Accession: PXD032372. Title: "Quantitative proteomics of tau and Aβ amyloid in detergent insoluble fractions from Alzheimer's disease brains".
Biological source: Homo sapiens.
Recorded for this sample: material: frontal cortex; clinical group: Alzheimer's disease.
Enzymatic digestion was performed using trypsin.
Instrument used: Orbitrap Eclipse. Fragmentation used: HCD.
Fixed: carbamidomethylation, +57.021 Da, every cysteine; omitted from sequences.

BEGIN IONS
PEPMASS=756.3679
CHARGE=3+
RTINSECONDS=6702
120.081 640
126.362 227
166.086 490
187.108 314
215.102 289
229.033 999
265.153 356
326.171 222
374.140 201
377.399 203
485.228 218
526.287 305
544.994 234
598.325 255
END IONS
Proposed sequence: DVAQALSFEDQICTPDLVVF - fairly confident, 90%
Precursor error: -0.4 ppm
Bond coverage: 5 of 19
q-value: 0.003
From protein: Adenylate kinase isoenzyme 5 (AK5, Q9Y6K8)
Location: 223-242
Protein's organism: Homo sapiens
Peptide ends: one end was not made by the enzyme
Fragment annotation:
  166.086 y1
  265.153 y2
  215.102 b2
  485.228 b5
  598.325 b6
  187.108 a2
  326.171 internal-PDL
  120.081 imm(F)